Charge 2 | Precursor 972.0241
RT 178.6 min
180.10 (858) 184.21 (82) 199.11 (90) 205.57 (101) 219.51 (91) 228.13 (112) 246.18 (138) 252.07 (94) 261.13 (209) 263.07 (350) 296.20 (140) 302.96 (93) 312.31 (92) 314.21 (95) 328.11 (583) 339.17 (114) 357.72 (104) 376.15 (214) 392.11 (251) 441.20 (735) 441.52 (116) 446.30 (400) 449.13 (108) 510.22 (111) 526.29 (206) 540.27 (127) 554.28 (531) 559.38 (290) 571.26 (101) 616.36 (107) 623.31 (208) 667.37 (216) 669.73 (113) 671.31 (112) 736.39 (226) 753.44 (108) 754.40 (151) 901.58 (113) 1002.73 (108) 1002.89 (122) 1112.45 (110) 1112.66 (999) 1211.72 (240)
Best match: IM(+15.99)DEGGLVPDDLIISLVK
ID confidence: very likely, 90%
Next best: none found
Mods: oxidation on M2
Formula: C86H147N19O29S
Mass error: +0.2 ppm
Matched intensity: 56%
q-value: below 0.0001
Taxon: Chlorobaculum tepidum
Order not shown by the fragments: I1-M2, E4-L7, P9-I13, S15-L16, V17-K18
Assigned peaks: 1112.66 [y10]; 441.20 [b4-CH4SO]; 328.11 [PDD internal]; 554.28 [PDDLI internal]; 446.30 [y4]; 559.38 [y5]; 392.11 [M(+15.99)DE internal]; 1211.72 [y11]; 667.37 [PDDLII internal]; 376.15 [b3]; 261.13 [b2]; 296.20 [IIS-H2O internal]; 246.18 [y2]; 228.13 [GGL internal]; 449.13 [M(+15.99)DEG internal]; 314.21 [IIS internal]

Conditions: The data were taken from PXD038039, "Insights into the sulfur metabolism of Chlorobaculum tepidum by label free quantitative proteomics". Origin (species): Chlorobaculum tepidum TLS. Recorded for this sample: material: whole cell lysate; time: 40 hours post incubation. The sample was digested using trypsin. MS2 fragmentation method: HCD.